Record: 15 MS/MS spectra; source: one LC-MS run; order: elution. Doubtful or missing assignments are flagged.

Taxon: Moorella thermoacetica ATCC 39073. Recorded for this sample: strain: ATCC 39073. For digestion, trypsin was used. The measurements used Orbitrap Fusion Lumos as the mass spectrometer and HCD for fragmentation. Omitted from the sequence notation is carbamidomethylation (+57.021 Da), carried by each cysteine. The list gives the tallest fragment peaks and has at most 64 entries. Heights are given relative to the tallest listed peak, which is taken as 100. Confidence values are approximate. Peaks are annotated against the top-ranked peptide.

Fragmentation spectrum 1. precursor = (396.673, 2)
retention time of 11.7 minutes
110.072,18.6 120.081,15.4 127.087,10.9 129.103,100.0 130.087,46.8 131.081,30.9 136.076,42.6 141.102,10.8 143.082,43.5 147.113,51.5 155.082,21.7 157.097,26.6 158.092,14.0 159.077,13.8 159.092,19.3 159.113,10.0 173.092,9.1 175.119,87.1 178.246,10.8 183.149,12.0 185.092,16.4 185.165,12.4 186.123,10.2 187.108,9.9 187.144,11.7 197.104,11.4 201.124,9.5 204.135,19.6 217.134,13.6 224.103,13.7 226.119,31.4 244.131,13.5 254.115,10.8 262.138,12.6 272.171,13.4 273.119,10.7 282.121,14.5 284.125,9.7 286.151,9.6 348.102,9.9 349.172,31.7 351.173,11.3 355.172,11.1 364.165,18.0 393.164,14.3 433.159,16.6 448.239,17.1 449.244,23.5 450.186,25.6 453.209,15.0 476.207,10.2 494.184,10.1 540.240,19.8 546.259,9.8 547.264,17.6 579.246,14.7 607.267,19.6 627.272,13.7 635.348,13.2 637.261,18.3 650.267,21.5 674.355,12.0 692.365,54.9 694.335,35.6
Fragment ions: no assignments
Matches: unassigned
Observed mass: 791.331 Da

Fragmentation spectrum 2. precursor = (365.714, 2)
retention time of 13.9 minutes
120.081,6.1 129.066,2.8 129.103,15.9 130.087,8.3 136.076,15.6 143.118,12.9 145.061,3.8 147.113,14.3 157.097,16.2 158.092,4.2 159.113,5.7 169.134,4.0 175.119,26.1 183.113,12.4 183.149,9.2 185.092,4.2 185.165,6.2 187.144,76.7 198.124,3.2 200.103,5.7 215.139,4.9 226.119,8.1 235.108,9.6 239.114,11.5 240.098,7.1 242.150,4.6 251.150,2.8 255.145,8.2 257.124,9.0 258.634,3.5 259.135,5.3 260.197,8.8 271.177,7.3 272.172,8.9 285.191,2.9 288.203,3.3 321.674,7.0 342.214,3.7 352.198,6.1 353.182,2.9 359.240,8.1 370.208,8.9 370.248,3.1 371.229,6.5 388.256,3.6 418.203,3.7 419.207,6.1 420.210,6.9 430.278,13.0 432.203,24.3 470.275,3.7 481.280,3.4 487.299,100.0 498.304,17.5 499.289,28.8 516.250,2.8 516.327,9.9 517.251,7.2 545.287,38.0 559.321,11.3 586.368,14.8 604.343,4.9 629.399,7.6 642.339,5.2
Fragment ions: b2 145.061, y1-NH3 158.092, y1 175.119, int(GAA) 200.103, b3-H2O 226.119, y2-NH3 271.177, y2 288.203, y3-NH3 342.214, y3 359.240, y4 430.278, y5-NH3 470.275, y5 487.299, y6 586.368
Matches:
* GSVGAAIR | fairly confident
Modified residues: none
Observed mass: 729.413 Da

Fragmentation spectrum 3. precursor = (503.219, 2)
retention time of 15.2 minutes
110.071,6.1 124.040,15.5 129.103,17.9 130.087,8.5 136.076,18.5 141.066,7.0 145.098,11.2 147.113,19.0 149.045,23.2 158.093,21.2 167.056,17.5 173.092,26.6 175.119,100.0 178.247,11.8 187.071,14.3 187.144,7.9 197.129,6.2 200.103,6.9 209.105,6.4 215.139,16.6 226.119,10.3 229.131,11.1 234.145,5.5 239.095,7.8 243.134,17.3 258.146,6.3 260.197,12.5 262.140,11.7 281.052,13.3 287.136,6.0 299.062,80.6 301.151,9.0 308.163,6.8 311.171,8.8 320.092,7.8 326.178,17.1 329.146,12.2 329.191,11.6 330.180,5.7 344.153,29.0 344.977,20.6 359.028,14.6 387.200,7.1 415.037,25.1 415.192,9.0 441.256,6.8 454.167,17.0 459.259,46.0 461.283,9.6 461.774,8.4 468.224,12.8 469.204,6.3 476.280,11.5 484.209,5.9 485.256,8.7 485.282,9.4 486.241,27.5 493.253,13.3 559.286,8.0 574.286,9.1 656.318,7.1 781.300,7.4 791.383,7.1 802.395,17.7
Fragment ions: no assignments
Matches: not identified
Observed mass: 1004.423 Da

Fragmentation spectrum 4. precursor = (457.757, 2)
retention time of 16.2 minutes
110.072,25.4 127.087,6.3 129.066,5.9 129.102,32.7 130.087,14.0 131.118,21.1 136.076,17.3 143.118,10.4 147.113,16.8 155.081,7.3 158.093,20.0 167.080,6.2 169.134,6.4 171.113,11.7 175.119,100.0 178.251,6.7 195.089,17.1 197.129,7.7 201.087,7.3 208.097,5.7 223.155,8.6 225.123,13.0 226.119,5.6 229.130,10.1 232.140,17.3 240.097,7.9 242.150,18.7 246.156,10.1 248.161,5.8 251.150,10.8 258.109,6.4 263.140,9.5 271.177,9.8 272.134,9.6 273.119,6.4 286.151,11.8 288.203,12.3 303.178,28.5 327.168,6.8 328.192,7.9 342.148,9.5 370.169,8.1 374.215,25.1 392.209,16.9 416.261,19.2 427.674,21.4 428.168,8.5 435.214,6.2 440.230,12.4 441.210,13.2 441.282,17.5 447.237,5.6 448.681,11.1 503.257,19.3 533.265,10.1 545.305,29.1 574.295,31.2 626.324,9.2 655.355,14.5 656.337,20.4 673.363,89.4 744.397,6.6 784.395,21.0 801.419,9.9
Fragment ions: int(AG) 129.066, y1-NH3 158.093, y1 175.119, b2-NH3 225.123, y2 232.140, int(QE-H2O) 240.097, b2 242.150, int(QE) 258.109, y3-NH3 286.151, y3 303.178, y7-H2O++ 392.209, y4 416.261, y5 545.305, y6-H2O 655.355, y6-NH3 656.337, y6 673.363, y7-NH3 784.395, y7 801.419
Matches:
* LQQEIAGR | confident
Modified residues: none
Observed mass: 913.499 Da

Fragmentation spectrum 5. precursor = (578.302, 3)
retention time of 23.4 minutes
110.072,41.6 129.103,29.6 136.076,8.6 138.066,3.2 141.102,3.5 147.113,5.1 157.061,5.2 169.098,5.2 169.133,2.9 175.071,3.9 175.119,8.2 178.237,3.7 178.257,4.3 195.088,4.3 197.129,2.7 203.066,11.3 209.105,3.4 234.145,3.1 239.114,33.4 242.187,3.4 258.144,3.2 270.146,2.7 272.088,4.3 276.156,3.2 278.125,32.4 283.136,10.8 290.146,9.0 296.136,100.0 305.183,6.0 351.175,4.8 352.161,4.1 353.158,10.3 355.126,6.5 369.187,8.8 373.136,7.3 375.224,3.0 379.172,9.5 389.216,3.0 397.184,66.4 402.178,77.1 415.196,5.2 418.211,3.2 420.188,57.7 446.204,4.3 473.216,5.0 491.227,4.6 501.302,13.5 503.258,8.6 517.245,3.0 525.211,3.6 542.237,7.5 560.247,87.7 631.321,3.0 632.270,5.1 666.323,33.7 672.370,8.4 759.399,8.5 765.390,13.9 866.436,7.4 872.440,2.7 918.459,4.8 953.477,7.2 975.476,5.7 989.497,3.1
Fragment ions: no assignments
Matches: unassigned
Observed mass: 1731.884 Da

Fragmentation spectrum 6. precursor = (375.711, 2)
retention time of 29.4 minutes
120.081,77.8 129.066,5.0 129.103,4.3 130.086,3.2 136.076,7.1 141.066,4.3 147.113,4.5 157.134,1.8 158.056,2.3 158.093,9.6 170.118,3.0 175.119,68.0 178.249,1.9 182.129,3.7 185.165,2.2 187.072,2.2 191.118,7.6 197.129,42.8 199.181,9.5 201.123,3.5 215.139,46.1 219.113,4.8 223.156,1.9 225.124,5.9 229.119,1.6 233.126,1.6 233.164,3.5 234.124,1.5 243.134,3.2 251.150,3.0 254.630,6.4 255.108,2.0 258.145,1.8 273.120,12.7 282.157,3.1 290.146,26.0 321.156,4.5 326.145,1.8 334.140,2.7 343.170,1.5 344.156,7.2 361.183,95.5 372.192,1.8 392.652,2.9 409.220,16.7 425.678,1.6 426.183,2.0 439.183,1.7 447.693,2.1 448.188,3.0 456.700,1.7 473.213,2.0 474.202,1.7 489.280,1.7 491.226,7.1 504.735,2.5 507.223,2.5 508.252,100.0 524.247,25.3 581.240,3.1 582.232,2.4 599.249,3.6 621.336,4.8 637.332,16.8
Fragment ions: no assignments
Matches: unknown
Observed mass: 749.407 Da

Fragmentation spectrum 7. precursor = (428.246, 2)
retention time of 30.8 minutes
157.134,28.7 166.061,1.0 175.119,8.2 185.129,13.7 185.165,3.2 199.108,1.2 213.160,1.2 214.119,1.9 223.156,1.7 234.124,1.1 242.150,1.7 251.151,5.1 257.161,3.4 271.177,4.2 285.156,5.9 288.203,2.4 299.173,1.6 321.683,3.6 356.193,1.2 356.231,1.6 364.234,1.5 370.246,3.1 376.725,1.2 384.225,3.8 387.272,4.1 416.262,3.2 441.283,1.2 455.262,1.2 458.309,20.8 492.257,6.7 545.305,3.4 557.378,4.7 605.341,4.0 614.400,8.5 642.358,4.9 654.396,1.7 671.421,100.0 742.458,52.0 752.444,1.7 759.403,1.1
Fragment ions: no assignments
Matches: no confident match
Observed mass: 854.477 Da
A peptide near this m/z would explain some peaks: LAGGVAVIR (2+, m/z 428.27): y1 175.119, b2 185.129, b3 242.150, y2 288.203, b4 299.173, y3 387.272, y4 458.309, y5 557.378, y6 614.400, y7 671.421, y8 742.458

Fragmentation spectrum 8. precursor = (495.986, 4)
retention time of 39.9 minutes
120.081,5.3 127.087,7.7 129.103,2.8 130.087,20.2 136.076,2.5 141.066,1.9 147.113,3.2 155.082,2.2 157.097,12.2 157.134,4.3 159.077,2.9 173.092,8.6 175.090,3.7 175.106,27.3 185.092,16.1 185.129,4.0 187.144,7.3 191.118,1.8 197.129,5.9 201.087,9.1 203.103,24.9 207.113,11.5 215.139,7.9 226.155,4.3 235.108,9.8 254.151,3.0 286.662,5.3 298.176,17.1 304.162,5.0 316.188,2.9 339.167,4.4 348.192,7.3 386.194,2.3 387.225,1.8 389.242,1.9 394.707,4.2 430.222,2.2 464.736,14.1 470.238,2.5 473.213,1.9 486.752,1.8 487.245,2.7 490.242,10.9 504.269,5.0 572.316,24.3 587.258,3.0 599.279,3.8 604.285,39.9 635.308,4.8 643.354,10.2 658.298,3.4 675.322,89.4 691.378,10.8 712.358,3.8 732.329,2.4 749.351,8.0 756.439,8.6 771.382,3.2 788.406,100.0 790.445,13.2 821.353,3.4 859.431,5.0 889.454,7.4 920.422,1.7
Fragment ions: imm F 120.081, y1-H2O 129.103, y1-NH3 130.087, y1 147.113, a2 175.090, y7++ 430.222, y4 470.238, y5 599.279, y6 712.358, y7 859.431
Matches:
* AMDNPHGTAAGVFLEHEGK | fairly confident
Modified residues: none
Observed mass: 1979.915 Da
Probably co-isolated: TTLANWER (2+, m/z 495.75): b2 203.103, y2 304.162, b3 316.188, b4 387.225, y3 490.242, y4 604.285, y5 675.322, y6 788.406, y7 889.454

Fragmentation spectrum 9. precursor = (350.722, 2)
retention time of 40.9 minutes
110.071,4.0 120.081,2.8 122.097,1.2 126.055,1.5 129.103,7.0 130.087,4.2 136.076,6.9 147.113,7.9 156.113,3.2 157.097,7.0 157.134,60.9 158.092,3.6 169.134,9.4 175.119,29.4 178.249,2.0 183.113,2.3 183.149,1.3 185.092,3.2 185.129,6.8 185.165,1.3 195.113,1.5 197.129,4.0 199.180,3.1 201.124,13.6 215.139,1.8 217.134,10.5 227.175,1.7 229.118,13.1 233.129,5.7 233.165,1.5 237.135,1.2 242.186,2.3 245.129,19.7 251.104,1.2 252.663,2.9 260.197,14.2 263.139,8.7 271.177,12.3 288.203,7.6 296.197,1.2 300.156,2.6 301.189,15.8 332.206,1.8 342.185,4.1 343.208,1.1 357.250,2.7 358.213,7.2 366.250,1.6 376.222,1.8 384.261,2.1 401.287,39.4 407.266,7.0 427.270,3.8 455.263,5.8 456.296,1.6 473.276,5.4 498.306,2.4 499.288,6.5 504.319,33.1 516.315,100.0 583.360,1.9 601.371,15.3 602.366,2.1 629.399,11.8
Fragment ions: no assignments
Matches: none found
Observed mass: 699.429 Da

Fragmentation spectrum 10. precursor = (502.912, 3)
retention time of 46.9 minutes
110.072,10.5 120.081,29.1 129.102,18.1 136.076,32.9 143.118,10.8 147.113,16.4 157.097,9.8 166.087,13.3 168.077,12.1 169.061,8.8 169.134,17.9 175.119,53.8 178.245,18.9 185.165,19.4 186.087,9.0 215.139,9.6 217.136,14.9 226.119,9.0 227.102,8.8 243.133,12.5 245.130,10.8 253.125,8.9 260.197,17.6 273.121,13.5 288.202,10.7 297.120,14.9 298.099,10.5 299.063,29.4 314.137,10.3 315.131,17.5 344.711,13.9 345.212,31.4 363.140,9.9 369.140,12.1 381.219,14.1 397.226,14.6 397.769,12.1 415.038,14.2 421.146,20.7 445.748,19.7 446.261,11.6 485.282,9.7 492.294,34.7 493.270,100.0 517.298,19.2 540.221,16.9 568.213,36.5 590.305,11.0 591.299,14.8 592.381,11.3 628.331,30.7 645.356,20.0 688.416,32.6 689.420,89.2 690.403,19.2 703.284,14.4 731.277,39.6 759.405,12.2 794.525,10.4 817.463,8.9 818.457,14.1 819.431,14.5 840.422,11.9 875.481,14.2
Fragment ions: imm H 110.072, imm F 120.081, y1-H2O 129.102, imm Y 136.076, y1 147.113, b2-H2O 169.061, y2 260.197, b4-H2O 421.146, y4 517.298, b5-H2O 568.213, y5-NH3 628.331, y5 645.356, b6-H2O 731.277
Matches:
* EGDHFYLQEQIK | fairly confident
Modified residues: none
Observed mass: 1505.714 Da

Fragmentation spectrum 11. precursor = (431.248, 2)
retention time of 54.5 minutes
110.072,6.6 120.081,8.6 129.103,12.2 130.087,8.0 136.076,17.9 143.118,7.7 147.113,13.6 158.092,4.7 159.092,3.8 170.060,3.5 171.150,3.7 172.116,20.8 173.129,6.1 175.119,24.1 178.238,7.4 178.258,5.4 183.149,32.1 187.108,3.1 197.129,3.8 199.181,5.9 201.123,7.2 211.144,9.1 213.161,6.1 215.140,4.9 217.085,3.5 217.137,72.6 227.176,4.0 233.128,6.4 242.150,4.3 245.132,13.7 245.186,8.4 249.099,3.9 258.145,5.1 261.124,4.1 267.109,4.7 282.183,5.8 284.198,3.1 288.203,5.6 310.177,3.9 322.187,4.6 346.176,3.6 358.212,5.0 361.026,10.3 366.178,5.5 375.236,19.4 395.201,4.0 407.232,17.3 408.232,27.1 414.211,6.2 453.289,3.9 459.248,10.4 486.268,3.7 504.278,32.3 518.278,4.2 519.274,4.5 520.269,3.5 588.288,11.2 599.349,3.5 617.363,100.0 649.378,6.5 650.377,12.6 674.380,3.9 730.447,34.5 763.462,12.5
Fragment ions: y1-NH3 158.092, int(SL-CO) 173.129, y1 175.119, int(LL-CO) 199.181, int(SL) 201.123, a2 217.137, int(LL) 227.176, b2 245.132, y2 288.203, y3 375.236, y4-H2O 486.268, y4 504.278, y5-H2O 599.349, y5 617.363, y6 730.447
Matches:
* MLLESLR | confident
Modified residues: none
Observed mass: 860.481 Da

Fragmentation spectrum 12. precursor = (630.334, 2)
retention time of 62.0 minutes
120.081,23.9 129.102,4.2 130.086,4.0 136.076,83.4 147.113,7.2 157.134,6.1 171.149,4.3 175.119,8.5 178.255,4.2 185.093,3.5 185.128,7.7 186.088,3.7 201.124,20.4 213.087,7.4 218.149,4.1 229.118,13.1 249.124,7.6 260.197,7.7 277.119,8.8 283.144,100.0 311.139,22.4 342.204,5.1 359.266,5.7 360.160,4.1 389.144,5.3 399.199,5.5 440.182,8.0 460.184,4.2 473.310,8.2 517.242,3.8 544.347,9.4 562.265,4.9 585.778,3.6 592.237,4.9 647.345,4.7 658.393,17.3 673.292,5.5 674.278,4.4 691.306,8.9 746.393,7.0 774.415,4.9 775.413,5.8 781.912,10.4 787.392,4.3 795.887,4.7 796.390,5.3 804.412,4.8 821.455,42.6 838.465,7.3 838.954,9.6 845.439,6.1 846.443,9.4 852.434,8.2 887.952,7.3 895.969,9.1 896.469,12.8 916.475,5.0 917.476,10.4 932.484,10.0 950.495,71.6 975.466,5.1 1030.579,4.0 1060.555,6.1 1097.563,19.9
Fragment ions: no assignments
Matches: unidentified
Observed mass: 1258.653 Da
A peptide near this m/z would explain some peaks: YFEYNANVLK (2+, m/z 630.82): y1 147.113, y2 260.197, b2 311.139, y3 359.266, b3 440.182, y4 473.310, y5 544.347, y6 658.393, y7 821.455, y8 950.495, y9 1097.563

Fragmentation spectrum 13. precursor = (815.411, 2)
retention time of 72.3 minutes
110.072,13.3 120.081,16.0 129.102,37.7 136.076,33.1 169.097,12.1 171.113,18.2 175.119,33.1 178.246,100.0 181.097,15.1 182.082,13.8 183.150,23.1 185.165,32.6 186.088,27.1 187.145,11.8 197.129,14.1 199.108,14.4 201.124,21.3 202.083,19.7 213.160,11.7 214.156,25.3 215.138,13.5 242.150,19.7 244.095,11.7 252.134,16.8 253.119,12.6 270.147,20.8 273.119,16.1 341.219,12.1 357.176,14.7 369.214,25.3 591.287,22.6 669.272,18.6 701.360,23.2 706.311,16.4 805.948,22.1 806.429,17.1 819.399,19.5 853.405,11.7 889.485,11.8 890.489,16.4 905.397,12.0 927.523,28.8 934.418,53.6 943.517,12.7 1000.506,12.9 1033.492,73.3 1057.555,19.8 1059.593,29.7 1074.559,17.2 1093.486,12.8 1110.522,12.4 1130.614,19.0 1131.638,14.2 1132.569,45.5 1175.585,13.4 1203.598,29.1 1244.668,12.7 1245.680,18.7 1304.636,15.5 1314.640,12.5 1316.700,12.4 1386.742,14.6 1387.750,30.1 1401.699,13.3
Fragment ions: y1 175.119, a2 201.124, int(PTA-H2O) 252.134, int(PTA) 270.147, int(PTAV) 369.214, y6 591.287, y14++ 701.360, y7 706.311, y8 819.399, y9 934.418, y10 1033.492, y11 1132.569, y12 1203.598, y13 1304.636, y14 1401.699
Matches:
* DIPTAVVDLDNSGASR | confident
Modified residues: none
Observed mass: 1628.807 Da

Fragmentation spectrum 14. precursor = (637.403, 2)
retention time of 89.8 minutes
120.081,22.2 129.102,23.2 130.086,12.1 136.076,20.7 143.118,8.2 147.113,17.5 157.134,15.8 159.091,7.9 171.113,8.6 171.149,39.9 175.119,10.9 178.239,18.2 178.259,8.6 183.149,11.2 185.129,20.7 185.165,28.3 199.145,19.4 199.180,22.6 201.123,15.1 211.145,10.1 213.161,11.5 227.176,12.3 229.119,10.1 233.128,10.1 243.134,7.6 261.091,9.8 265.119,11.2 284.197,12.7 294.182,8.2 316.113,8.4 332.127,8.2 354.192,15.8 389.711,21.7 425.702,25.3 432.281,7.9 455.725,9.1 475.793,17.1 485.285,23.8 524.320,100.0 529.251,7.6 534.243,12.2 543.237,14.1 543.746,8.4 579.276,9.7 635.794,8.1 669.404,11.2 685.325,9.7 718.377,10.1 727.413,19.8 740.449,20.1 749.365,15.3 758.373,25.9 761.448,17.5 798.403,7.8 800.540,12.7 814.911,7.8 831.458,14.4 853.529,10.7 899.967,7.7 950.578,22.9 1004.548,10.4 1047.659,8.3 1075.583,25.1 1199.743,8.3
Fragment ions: y1 175.119, a2 199.180, b2 227.176, y10++ 475.793, y5 485.285, y11++ 524.320, y7 669.404, y8 740.449, y9 853.529, y10 950.578
Matches:
* LLPPLAALPGVGR | confident
Modified residues: none
Observed mass: 1272.791 Da

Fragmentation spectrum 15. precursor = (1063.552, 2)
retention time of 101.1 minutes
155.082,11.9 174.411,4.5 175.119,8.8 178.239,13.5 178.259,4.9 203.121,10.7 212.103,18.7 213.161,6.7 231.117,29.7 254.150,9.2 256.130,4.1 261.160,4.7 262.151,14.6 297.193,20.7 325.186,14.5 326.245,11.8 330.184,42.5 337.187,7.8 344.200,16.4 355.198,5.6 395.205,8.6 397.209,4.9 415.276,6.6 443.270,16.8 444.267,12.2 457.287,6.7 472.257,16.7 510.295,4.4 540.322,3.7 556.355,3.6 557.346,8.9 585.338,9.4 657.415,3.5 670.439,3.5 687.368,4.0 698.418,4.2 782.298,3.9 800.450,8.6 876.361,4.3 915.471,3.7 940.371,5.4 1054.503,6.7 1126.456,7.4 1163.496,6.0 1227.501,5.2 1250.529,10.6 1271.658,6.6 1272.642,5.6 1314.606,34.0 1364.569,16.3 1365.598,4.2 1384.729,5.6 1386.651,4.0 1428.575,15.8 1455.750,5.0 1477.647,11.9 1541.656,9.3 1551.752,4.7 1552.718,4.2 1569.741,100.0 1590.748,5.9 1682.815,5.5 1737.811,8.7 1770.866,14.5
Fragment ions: no assignments
Matches: no reliable match
Observed mass: 2125.089 Da